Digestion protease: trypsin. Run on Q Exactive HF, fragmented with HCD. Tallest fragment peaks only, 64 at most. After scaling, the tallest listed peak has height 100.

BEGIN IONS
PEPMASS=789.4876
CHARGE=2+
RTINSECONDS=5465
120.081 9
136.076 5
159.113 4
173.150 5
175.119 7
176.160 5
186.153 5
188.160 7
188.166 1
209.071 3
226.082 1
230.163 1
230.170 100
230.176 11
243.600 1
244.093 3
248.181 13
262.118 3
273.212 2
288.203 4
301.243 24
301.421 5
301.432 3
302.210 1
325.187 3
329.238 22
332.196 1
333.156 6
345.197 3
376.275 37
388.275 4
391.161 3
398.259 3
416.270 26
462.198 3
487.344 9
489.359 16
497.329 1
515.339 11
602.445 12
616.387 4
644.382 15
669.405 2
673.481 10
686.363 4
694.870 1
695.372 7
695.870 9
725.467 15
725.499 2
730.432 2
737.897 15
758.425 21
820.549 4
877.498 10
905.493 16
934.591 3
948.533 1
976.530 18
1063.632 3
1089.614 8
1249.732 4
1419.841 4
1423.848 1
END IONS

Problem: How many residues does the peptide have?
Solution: 10 residues long.

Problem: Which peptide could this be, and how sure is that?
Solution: (+229.16)-VSVENFALLK(+229.16)
Reliability: 99%
Competing matches: none found

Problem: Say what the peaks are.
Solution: [(120.081, "imm F"), (226.082, "int EN-H2O"), (230.170, "tag ion"), (244.093, "int EN"), (262.118, "int NF"), (301.243, "a1"), (329.238, "b1"), (332.196, "int FAL"), (333.156, "int NFA"), (376.275, "y1"), (388.275, "a2"), (391.161, "int ENF"), (398.259, "b2-H2O"), (416.270, "b2"), (462.198, "int ENFA"), (487.344, "a3"), (489.359, "y2"), (497.329, "b3-H2O"), (515.339, "b3"), (602.445, "y3"), (616.387, "a4"), (644.382, "b4"), (673.481, "y4"), (730.432, "a5"), (758.425, "b5"), (820.549, "y5"), (877.498, "a6"), (905.493, "b6"), (934.591, "y6"), (948.533, "a7"), (976.530, "b7"), (1063.632, "y7"), (1089.614, "b8"), (1249.732, "y9")]

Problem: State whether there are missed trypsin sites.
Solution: There are none.

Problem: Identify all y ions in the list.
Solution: y1, y2, y3, y4, y5, y6, y7 and y9.

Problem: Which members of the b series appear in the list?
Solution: b1, b2, b3, b4, b5, b6, b7 and b8.

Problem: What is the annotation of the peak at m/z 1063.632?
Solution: mz=1063.632; ion=y7; description=the last 7 residues (ENFALLK), charge 1+